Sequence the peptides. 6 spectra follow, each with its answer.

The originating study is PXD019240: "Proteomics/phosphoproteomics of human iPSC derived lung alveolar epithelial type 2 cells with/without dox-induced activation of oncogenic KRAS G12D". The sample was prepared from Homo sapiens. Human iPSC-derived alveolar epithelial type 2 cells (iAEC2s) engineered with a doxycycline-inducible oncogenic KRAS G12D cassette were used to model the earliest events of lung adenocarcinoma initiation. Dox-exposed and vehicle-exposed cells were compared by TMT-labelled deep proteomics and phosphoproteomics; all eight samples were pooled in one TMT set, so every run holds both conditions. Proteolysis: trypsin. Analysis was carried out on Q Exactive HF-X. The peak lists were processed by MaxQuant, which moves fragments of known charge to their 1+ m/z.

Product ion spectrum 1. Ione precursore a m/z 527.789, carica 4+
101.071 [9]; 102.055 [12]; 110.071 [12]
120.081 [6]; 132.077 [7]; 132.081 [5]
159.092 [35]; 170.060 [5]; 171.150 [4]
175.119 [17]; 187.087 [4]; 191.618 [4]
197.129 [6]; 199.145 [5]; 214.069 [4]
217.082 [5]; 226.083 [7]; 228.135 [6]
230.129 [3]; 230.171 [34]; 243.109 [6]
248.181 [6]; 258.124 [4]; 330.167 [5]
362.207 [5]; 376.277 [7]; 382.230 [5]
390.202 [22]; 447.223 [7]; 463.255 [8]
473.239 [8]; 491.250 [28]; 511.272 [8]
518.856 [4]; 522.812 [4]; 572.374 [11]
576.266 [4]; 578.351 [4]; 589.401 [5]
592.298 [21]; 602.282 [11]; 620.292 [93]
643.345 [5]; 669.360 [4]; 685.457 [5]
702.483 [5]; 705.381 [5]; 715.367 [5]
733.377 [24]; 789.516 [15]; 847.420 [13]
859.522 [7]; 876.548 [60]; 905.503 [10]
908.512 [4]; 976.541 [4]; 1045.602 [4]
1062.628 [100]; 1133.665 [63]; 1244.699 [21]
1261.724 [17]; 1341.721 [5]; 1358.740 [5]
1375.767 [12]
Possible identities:
- [TMT6plex]-C[Carbamidomethyl]TELNQAWSSLGK[TMT6plex]R (near certain)
Peak assignments:
101.071 [9] immonium Q; 102.055 [12] immonium E; 110.071 [12] n/a
120.081 [6] n/a; 132.077 [7] n/a; 132.081 [5] n/a
159.092 [35] immonium W; 170.060 [5] n/a; 171.150 [4] n/a
175.119 [17] y1; 187.087 [4] n/a; 191.618 [4] n/a
197.129 [6] n/a; 199.145 [5] n/a; 214.069 [4] n/a
217.082 [5] n/a; 226.083 [7] n/a; 228.135 [6] internal LN
230.129 [3] internal AW-CO; 230.171 [34] tag ion; 243.109 [6] internal NQ
248.181 [6] n/a; 258.124 [4] internal AW; 330.167 [5] n/a
362.207 [5] a1; 376.277 [7] n/a; 382.230 [5] n/a
390.202 [22] b1; 447.223 [7] n/a; 463.255 [8] a2
473.239 [8] b2-H2O; 491.250 [28] b2; 511.272 [8] n/a
518.856 [4] n/a; 522.812 [4] y7-H2O^2; 572.374 [11] y3-NH3
576.266 [4] n/a; 578.351 [4] n/a; 589.401 [5] y3
592.298 [21] a3; 602.282 [11] b3-H2O; 620.292 [93] b3
643.345 [5] n/a; 669.360 [4] n/a; 685.457 [5] y4-NH3
702.483 [5] y4; 705.381 [5] a4; 715.367 [5] b4-H2O
733.377 [24] b4; 789.516 [15] y5; 847.420 [13] b5
859.522 [7] y6-NH3; 876.548 [60] y6; 905.503 [10] n/a
908.512 [4] n/a; 976.541 [4] n/a; 1045.602 [4] y7-NH3
1062.628 [100] y7; 1133.665 [63] y8; 1244.699 [21] y9-NH3
1261.724 [17] y9; 1341.721 [5] n/a; 1358.740 [5] y10-NH3
1375.767 [12] y10

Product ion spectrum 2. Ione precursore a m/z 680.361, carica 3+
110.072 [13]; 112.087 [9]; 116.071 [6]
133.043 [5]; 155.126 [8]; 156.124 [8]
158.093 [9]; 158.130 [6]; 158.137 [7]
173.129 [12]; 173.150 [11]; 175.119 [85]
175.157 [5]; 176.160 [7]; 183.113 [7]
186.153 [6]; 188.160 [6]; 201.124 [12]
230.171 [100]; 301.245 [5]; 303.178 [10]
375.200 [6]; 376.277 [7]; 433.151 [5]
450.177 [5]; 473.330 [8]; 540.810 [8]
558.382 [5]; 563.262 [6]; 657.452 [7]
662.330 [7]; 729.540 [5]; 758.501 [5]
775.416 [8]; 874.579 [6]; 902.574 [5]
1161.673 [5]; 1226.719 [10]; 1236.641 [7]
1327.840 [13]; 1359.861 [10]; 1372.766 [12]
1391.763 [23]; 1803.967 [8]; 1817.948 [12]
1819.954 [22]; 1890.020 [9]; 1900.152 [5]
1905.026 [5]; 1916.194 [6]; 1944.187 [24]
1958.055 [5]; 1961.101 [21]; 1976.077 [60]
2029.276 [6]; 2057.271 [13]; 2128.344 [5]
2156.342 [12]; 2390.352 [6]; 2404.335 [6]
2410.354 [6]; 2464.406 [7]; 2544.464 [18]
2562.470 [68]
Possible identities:
- [TMT6plex]-VK[TMT6plex]ESMQM[Oxidation]QVEAER (very likely)
Peak assignments:
110.072 [13] n/a; 112.087 [9] immonium R-NH3; 116.071 [6] n/a
133.043 [5] n/a; 155.126 [8] n/a; 156.124 [8] n/a
158.093 [9] y1-NH3; 158.130 [6] n/a; 158.137 [7] n/a
173.129 [12] n/a; 173.150 [11] n/a; 175.119 [85] y1
175.157 [5] n/a; 176.160 [7] n/a; 183.113 [7] n/a
186.153 [6] n/a; 188.160 [6] n/a; 201.124 [12] n/a
230.171 [100] tag ion; 301.245 [5] a1; 303.178 [10] n/a
375.200 [6] y3; 376.277 [7] n/a; 433.151 [5] n/a
450.177 [5] n/a; 473.330 [8] n/a; 540.810 [8] n/a
558.382 [5] n/a; 563.262 [6] n/a; 657.452 [7] n/a
662.330 [7] n/a; 729.540 [5] n/a; 758.501 [5] n/a
775.416 [8] n/a; 874.579 [6] a4; 902.574 [5] b4
1161.673 [5] b6; 1226.719 [10] n/a; 1236.641 [7] n/a
1327.840 [13] n/a; 1359.861 [10] n/a; 1372.766 [12] b8-CH4SO
1391.763 [23] n/a; 1803.967 [8] n/a; 1817.948 [12] n/a
1819.954 [22] n/a; 1890.020 [9] n/a; 1900.152 [5] n/a
1905.026 [5] n/a; 1916.194 [6] n/a; 1944.187 [24] n/a
1958.055 [5] n/a; 1961.101 [21] n/a; 1976.077 [60] n/a
2029.276 [6] n/a; 2057.271 [13] n/a; 2128.344 [5] n/a
2156.342 [12] n/a; 2390.352 [6] n/a; 2404.335 [6] n/a
2410.354 [6] n/a; 2464.406 [7] n/a; 2544.464 [18] n/a
2562.470 [68] n/a

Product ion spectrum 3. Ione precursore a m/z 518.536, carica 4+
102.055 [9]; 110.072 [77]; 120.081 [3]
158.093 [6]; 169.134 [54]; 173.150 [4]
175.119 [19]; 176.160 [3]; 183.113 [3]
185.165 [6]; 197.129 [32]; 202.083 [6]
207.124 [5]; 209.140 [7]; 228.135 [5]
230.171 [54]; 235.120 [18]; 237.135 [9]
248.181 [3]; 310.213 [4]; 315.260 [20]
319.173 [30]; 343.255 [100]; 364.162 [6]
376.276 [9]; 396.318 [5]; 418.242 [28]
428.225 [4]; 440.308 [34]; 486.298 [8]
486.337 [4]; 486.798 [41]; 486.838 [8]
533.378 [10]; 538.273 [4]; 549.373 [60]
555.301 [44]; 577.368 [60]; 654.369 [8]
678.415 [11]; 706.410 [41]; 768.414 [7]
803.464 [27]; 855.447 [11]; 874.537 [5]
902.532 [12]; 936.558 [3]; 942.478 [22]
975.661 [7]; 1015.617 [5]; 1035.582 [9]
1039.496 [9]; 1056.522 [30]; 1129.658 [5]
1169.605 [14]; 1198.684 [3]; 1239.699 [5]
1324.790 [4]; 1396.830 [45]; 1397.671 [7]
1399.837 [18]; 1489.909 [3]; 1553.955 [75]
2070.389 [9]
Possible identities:
- [TMT6plex]-IPHEPVINSSNVHVGSR (near certain)
Peak assignments:
102.055 [9] immonium E; 110.072 [77] immonium H; 120.081 [3] n/a
158.093 [6] y1-NH3; 169.134 [54] internal PV-CO; 173.150 [4] n/a
175.119 [19] y1; 176.160 [3] n/a; 183.113 [3] n/a
185.165 [6] n/a; 197.129 [32] internal PV; 202.083 [6] internal NS
207.124 [5] internal PH-CO; 209.140 [7] internal VH-CO; 228.135 [5] internal IN
230.171 [54] tag ion; 235.120 [18] internal PH; 237.135 [9] internal VH
248.181 [3] n/a; 310.213 [4] internal PVI; 315.260 [20] a1
319.173 [30] y3; 343.255 [100] b1; 364.162 [6] internal PHE
376.276 [9] n/a; 396.318 [5] n/a; 418.242 [28] y4
428.225 [4] y8^2; 440.308 [34] b2; 486.298 [8] n/a
486.337 [4] n/a; 486.798 [41] n/a; 486.838 [8] n/a
533.378 [10] n/a; 538.273 [4] y5-NH3; 549.373 [60] a3
555.301 [44] y5; 577.368 [60] b3; 654.369 [8] y6
678.415 [11] a4; 706.410 [41] b4; 768.414 [7] y7
803.464 [27] b5; 855.447 [11] y8; 874.537 [5] a6
902.532 [12] b6; 936.558 [3] n/a; 942.478 [22] y9
975.661 [7] n/a; 1015.617 [5] b7; 1035.582 [9] n/a
1039.496 [9] y10-NH3; 1056.522 [30] y10; 1129.658 [5] b8
1169.605 [14] y11; 1198.684 [3] b9-H2O; 1239.699 [5] n/a
1324.790 [4] n/a; 1396.830 [45] n/a; 1397.671 [7] n/a
1399.837 [18] n/a; 1489.909 [3] n/a; 1553.955 [75] n/a
2070.389 [9] n/a

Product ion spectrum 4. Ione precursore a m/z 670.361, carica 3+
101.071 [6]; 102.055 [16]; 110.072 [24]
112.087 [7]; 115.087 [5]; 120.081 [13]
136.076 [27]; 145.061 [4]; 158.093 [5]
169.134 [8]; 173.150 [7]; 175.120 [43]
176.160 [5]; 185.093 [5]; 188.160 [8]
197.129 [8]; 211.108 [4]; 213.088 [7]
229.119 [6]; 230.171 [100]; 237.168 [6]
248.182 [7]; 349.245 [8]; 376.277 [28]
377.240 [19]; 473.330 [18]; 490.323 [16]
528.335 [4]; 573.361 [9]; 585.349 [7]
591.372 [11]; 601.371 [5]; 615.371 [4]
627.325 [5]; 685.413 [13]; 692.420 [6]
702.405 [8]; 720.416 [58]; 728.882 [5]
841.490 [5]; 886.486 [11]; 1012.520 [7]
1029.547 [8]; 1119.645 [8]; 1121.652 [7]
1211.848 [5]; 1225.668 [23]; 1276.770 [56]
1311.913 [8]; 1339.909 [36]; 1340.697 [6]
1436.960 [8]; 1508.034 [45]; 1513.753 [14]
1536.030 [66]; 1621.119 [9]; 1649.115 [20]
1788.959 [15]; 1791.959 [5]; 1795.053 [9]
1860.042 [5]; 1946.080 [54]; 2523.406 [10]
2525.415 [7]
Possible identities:
- [TMT6plex]-FITEPVSGAEM[Oxidation]GTLRR (very likely)
Peak assignments:
101.071 [6] n/a; 102.055 [16] immonium E; 110.072 [24] n/a
112.087 [7] immonium R-NH3; 115.087 [5] n/a; 120.081 [13] immonium F
136.076 [27] n/a; 145.061 [4] n/a; 158.093 [5] y1-NH3
169.134 [8] n/a; 173.150 [7] n/a; 175.120 [43] y1
176.160 [5] n/a; 185.093 [5] n/a; 188.160 [8] n/a
197.129 [8] n/a; 211.108 [4] n/a; 213.088 [7] n/a
229.119 [6] n/a; 230.171 [100] tag ion; 237.168 [6] n/a
248.182 [7] n/a; 349.245 [8] a1; 376.277 [28] n/a
377.240 [19] b1; 473.330 [18] n/a; 490.323 [16] b2
528.335 [4] n/a; 573.361 [9] b3-H2O; 585.349 [7] y5-NH3
591.372 [11] b3; 601.371 [5] n/a; 615.371 [4] n/a
627.325 [5] n/a; 685.413 [13] y6-CH4SO; 692.420 [6] a4
702.405 [8] b4-H2O; 720.416 [58] b4; 728.882 [5] n/a
841.490 [5] n/a; 886.486 [11] n/a; 1012.520 [7] n/a
1029.547 [8] y10-CH4SO; 1119.645 [8] n/a; 1121.652 [7] n/a
1211.848 [5] n/a; 1225.668 [23] y12-CH4SO; 1276.770 [56] n/a
1311.913 [8] n/a; 1339.909 [36] n/a; 1340.697 [6] n/a
1436.960 [8] n/a; 1508.034 [45] n/a; 1513.753 [14] n/a
1536.030 [66] n/a; 1621.119 [9] n/a; 1649.115 [20] n/a
1788.959 [15] n/a; 1791.959 [5] n/a; 1795.053 [9] n/a
1860.042 [5] n/a; 1946.080 [54] n/a; 2523.406 [10] n/a
2525.415 [7] n/a

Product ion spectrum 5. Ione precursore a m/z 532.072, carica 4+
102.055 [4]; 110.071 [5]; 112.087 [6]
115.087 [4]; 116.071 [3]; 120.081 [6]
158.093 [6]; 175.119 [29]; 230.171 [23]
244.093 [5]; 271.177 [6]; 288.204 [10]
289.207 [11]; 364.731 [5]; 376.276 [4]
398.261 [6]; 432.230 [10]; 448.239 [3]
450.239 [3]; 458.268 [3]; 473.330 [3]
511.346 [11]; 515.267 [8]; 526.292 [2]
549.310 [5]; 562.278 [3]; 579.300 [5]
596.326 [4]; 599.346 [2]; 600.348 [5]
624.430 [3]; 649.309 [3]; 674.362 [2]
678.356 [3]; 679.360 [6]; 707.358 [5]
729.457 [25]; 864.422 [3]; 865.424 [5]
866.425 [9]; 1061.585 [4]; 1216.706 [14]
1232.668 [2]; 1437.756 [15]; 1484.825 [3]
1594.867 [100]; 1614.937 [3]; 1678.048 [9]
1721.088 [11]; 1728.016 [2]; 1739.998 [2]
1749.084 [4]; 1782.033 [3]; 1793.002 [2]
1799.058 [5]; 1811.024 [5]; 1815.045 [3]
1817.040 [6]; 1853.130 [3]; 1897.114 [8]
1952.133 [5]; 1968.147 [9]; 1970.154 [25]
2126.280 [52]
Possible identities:
- [TMT6plex]-PALLERPK[TMT6plex]LSNAMAR (near certain)
Peak assignments:
102.055 [4] immonium E; 110.071 [5] n/a; 112.087 [6] immonium R-NH3
115.087 [4] n/a; 116.071 [3] n/a; 120.081 [6] n/a
158.093 [6] y1-NH3; 175.119 [29] y1; 230.171 [23] tag ion
244.093 [5] n/a; 271.177 [6] n/a; 288.204 [10] n/a
289.207 [11] n/a; 364.731 [5] n/a; 376.276 [4] n/a
398.261 [6] b2; 432.230 [10] n/a; 448.239 [3] y4
450.239 [3] n/a; 458.268 [3] n/a; 473.330 [3] n/a
511.346 [11] b3; 515.267 [8] n/a; 526.292 [2] n/a
549.310 [5] n/a; 562.278 [3] y5; 579.300 [5] n/a
596.326 [4] n/a; 599.346 [2] n/a; 600.348 [5] n/a
624.430 [3] b4; 649.309 [3] y6; 674.362 [2] n/a
678.356 [3] n/a; 679.360 [6] n/a; 707.358 [5] n/a
729.457 [25] n/a; 864.422 [3] n/a; 865.424 [5] n/a
866.425 [9] n/a; 1061.585 [4] n/a; 1216.706 [14] y9
1232.668 [2] n/a; 1437.756 [15] n/a; 1484.825 [3] y11-NH3
1594.867 [100] n/a; 1614.937 [3] y12; 1678.048 [9] b11
1721.088 [11] a12; 1728.016 [2] y13; 1739.998 [2] n/a
1749.084 [4] b12; 1782.033 [3] y14-NH3; 1793.002 [2] n/a
1799.058 [5] y14; 1811.024 [5] n/a; 1815.045 [3] n/a
1817.040 [6] n/a; 1853.130 [3] n/a; 1897.114 [8] n/a
1952.133 [5] n/a; 1968.147 [9] n/a; 1970.154 [25] n/a
2126.280 [52] n/a

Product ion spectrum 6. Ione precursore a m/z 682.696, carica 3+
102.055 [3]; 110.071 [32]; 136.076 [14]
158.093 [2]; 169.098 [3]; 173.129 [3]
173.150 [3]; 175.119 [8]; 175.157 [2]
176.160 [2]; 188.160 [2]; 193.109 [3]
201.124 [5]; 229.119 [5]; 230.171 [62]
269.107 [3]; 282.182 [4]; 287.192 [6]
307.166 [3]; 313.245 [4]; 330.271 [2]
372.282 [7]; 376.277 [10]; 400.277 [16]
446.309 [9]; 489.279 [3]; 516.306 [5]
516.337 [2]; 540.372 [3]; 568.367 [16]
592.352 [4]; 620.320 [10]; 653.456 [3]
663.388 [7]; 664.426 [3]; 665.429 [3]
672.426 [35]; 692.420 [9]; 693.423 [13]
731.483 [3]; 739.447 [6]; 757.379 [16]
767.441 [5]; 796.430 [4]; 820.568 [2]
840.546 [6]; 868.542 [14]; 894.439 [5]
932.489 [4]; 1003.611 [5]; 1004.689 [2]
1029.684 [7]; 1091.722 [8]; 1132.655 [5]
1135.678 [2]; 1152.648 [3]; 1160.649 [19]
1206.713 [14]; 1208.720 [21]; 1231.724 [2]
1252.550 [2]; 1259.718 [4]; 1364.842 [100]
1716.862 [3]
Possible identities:
- [TMT6plex]-GIPALIENDHHMNSIR (near certain)
Peak assignments:
102.055 [3] immonium E; 110.071 [32] immonium H; 136.076 [14] n/a
158.093 [2] y1-NH3; 169.098 [3] n/a; 173.129 [3] n/a
173.150 [3] n/a; 175.119 [8] y1; 175.157 [2] n/a
176.160 [2] n/a; 188.160 [2] n/a; 193.109 [3] n/a
201.124 [5] n/a; 229.119 [5] n/a; 230.171 [62] tag ion
269.107 [3] n/a; 282.182 [4] internal IPA; 287.192 [6] b1
307.166 [3] n/a; 313.245 [4] n/a; 330.271 [2] n/a
372.282 [7] a2; 376.277 [10] n/a; 400.277 [16] b2
446.309 [9] n/a; 489.279 [3] y4; 516.306 [5] n/a
516.337 [2] n/a; 540.372 [3] a4; 568.367 [16] b4
592.352 [4] n/a; 620.320 [10] y5; 653.456 [3] n/a
663.388 [7] n/a; 664.426 [3] n/a; 665.429 [3] n/a
672.426 [35] n/a; 692.420 [9] n/a; 693.423 [13] n/a
731.483 [3] n/a; 739.447 [6] n/a; 757.379 [16] y6
767.441 [5] n/a; 796.430 [4] n/a; 820.568 [2] n/a
840.546 [6] n/a; 868.542 [14] n/a; 894.439 [5] y7
932.489 [4] n/a; 1003.611 [5] n/a; 1004.689 [2] n/a
1029.684 [7] n/a; 1091.722 [8] n/a; 1132.655 [5] n/a
1135.678 [2] n/a; 1152.648 [3] b9; 1160.649 [19] n/a
1206.713 [14] n/a; 1208.720 [21] n/a; 1231.724 [2] n/a
1252.550 [2] y10; 1259.718 [4] n/a; 1364.842 [100] n/a
1716.862 [3] n/a